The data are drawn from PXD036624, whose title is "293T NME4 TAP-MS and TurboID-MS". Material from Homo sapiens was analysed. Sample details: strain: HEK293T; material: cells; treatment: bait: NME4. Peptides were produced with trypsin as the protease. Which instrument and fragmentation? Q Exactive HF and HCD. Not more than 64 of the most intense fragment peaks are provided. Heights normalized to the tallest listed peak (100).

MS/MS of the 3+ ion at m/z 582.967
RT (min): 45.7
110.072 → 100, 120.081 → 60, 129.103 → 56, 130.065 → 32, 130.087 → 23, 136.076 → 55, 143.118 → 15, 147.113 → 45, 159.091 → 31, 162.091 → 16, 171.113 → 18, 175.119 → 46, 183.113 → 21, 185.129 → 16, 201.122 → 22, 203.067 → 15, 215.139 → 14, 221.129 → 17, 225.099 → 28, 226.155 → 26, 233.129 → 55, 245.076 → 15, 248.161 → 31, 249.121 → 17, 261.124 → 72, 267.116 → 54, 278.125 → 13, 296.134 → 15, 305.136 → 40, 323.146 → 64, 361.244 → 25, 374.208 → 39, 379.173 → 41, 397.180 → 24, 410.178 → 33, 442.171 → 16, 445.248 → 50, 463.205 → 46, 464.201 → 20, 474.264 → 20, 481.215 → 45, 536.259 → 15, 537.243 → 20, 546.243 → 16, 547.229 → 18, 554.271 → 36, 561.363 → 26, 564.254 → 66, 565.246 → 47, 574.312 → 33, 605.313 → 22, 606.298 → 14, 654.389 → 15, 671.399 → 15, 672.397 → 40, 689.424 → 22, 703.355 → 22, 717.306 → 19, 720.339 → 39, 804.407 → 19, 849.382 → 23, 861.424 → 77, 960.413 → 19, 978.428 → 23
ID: [+26.0157]-YAIAVNDLGTEYVHR, probability 90%
Modified residues: an acetaldehyde adduct on the N-terminus | Monoisotopic mass: 1745.8737 Da | Explained intensity: 29% | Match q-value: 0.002 | Protein match: Glutaminase kidney isoform, mitochondrial (GLS, O94925) | Organism: Homo sapiens | Neutral mass: 1745.879 Da | Order not shown by the fragments: Y1-A2, V5-L8, Y12-H14
Labelled peaks: immonium H (110.072), y7 (861.424), b2 (261.124), a2 (233.129), immonium Y (136.076), b4 (445.248), y1 (175.119), b3 (374.208), y4 (574.312), y5 (703.355), y6 (804.407), a1 (162.091), y9-H2O^2 (536.259)